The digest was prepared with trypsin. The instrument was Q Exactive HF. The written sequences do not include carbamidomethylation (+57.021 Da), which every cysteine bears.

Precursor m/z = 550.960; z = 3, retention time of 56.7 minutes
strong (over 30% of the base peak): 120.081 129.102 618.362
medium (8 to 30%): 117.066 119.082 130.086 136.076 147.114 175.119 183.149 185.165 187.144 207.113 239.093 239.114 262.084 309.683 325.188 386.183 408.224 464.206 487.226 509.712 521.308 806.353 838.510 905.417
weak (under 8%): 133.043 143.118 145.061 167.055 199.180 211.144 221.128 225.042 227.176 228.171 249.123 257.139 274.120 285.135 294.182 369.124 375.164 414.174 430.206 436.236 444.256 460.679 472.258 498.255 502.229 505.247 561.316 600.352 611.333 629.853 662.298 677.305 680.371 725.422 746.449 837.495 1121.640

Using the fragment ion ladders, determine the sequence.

The precursor has m/z 550.960 and charge 3+, which gives a neutral mass of 1649.858 Da.

The y ions, taken from the C-terminus, build up from water plus a proton (19.018):
y1 147.114: +128.096 = K
y2 294.182: +147.068 = F
y3 408.224: +114.042 = N
y4 521.308: +113.084 = L/I
y5 618.362: +97.054 = P
y6 746.449: +128.087 = K
y(n) 1121.640: +375.191 = an unassigned stretch
From the last y ion to the whole peptide (MH+): 529.23 = an unassigned stretch

b ladder, starting at 1.007 for a proton, read from the N-terminus:
b2 145.061: +144.054 = a gap (could be G + S, in either order)
b(n) 677.305: +532.244 = an unassigned stretch
b(n) 806.353: +129.048 = E
b(n) 905.417: +99.064 = V

The complement of y 1121.640 lies 385.17 from b 145.061: an unassigned stretch
The complement of y 1121.640 lies 147.07 from b 677.305: F

So far the sequence reads [144.054][385.17]FEVKPLNFK, with masses in place of the unread parts. L is written for L/I.

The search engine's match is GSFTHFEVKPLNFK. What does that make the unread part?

144.054 Da is GS, whose residues add up to 144.053.
385.17 Da is FTH, whose residues add up to 385.175.
Its calculated mass is 1649.857 Da, and the precursor gives 1649.858.

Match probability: 0.99
Peaks accounted for:
| m/z | ion |
|---|---|
| 147.114 | y1 |
| 294.182 | y2 |
| 408.224 | y3 |
| 521.308 | y4 |
| 618.362 | y5 |
| 309.683 | y5++ |
| 746.449 | y6 |
| 1121.640 | y9 |
| 561.316 | y9++ |
| 629.853 | y10++ |
| 680.371 | y11++ |
| 145.061 | b2 |
| 677.305 | b6 |
| 806.353 | b7 |
| 905.417 | b8 |
| 129.102 | y1-H2O |
| 130.086 | y1-NH3 |
| 274.120 | b3-H2O |
| 375.164 | b4-H2O |
| 117.066 | a2 |
| 183.149 | internal PL-CO |
| 211.144 | internal PL |
| 221.128 | internal FT-CO |
| 228.171 | internal VK |
| 239.114 | internal TH |
| 249.123 | internal FT |
| 257.139 | internal HF-CO |
| 285.135 | internal HF |
| 325.188 | internal PLN |
| 386.183 | internal FTH |
| 472.258 | internal PLNF |
| 120.081 | immonium F |